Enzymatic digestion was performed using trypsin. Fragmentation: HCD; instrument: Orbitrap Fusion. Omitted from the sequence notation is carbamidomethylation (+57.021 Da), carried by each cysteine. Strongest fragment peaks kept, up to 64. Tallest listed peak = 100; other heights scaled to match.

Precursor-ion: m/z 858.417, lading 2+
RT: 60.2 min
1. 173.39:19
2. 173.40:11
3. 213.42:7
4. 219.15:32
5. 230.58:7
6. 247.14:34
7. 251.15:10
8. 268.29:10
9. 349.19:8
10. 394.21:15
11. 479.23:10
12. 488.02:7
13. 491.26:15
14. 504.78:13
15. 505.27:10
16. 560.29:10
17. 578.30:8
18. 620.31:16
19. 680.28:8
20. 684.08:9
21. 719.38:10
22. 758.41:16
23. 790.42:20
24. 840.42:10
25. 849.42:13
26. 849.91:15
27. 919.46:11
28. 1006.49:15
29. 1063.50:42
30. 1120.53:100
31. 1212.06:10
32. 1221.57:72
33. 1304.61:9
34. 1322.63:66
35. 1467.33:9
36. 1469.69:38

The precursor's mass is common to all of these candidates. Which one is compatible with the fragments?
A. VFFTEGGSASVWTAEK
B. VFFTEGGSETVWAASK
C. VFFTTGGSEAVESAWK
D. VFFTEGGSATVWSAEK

Answer: C

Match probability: 99%
Peak annotations: a2 (219.15) | b2 (247.14) | b3 (394.21) | y4 (491.26) | b5-H2O (578.30) | y5 (620.31) | y6 (719.38) | y7 (790.42) | precursor-H2O 2+ (849.42) | precursor-NH3 2+ (849.91) | y8 (919.46) | y9 (1006.49) | y10 (1063.50) | y11 (1120.53) | y12 (1221.57) | y13-H2O (1304.61) | y13 (1322.63) | y14 (1469.69)